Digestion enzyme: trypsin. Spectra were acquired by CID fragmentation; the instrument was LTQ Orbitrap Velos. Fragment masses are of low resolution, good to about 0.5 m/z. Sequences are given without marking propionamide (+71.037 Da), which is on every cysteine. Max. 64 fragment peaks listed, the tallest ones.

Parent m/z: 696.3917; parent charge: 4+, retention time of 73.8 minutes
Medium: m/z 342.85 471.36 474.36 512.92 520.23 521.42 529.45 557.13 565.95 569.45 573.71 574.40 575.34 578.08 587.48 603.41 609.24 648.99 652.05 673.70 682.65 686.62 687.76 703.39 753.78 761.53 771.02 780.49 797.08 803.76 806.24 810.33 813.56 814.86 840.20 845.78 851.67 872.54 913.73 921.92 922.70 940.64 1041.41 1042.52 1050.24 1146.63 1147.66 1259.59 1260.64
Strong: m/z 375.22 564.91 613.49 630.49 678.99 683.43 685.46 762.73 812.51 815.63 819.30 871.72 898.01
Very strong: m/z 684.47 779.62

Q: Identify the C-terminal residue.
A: R, arginine.

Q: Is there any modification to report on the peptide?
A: No modification to report.

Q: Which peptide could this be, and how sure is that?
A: LVFSQQPSSTAIINAALTQQPIVSIR (confidence 99%)

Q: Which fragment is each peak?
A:
375.22 y3
474.36 y4
587.48 y5
684.47 y6
342.85 y6 2+
812.51 y7
940.64 y8
521.42 y9 2+
578.08 y10 2+
613.49 y11 2+
648.99 y12 2+
762.73 y14 2+
819.30 y15 2+
575.34 b5
703.39 b6
1146.63 b11
1259.59 b12
630.49 b12 2+
779.62 b15 2+
814.86 b16 2+
871.72 b17 2+
921.92 b18 2+
1050.24 b20 2+
569.45 y5-H2O
685.46 y6 isotope
813.56 y7 isotope
1147.66 b11 isotope
1260.64 b12 isotope